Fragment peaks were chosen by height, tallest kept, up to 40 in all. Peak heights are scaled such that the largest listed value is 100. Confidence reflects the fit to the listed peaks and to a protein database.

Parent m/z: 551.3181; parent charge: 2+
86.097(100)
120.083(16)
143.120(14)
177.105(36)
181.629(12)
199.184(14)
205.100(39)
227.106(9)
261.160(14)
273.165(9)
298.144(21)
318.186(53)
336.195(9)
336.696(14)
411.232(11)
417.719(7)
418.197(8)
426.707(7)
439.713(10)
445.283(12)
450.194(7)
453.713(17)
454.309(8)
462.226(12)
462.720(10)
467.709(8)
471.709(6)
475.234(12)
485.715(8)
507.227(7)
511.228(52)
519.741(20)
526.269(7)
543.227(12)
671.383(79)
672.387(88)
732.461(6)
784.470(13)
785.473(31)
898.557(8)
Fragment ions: 86.097: Imm-L/I, 120.083: Imm-F, 177.105: a2+, 205.100: b2+, 227.106: int. PE, 261.160: y2+, 298.144: int. PEA, 318.186: b3+, 336.195: y6++, 411.232: int. IPEA, 445.283: y4+, 671.383: y6+, 784.470: y7+
Peptide matches:
#1 GFIIPEALNK, 99%
Elemental formula: C52H84N12O14; Error: -1.2 ppm; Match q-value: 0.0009; Residues the ladder does not order: G1-F2, P5-E6, A7-L8, N9-K10

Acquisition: The material is from Arabidopsis thaliana. Sample details: genotype: DCS2 overexpression (YFP tag); treatment: immunoprecipitation bait DCS2 (YFP tag). Digestion of the proteins employed trypsin. Acquired on Orbitrap Fusion with HCD.